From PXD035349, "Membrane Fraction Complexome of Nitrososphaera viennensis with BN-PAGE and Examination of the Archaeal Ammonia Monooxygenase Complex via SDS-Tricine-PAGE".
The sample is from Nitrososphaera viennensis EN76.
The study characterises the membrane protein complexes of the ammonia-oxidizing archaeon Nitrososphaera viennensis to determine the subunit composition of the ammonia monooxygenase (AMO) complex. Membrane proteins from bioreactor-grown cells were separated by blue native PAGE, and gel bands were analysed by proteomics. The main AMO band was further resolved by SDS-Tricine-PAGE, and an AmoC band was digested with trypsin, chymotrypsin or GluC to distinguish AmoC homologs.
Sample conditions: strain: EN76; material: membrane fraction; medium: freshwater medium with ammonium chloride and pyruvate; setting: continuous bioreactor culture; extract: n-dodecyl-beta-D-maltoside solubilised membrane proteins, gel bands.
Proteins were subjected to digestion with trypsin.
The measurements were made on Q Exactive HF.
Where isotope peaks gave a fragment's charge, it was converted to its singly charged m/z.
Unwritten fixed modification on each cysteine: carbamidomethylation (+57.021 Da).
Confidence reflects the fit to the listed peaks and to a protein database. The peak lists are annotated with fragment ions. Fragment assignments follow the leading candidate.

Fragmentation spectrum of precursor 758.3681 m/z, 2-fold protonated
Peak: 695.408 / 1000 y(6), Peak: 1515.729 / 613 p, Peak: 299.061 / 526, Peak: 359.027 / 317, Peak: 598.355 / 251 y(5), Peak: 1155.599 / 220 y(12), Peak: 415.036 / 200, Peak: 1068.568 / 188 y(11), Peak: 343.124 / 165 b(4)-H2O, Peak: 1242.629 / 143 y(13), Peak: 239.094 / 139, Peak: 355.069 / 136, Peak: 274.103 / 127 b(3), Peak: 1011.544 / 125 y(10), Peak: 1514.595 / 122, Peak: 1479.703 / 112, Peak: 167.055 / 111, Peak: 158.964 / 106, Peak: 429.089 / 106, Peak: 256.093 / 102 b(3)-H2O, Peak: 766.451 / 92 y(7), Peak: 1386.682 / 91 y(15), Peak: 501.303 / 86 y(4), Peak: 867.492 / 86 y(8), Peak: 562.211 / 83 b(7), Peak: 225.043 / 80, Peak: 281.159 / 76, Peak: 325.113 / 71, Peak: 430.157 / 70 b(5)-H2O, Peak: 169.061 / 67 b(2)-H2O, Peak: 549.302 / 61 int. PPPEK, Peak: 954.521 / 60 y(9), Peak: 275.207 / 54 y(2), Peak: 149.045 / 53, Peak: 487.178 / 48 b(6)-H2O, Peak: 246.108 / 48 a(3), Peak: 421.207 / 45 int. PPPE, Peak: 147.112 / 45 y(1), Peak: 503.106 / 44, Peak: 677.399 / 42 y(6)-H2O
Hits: {"(ac)-SGSSSGGSTAPPPEKK": 0.99}
Elemental formula: C62H102N18O26
Share of listed intensity explained: 64%
Backbone bonds with an ion: 13 of 15
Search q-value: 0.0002
Neutral mass: 1514.722 Da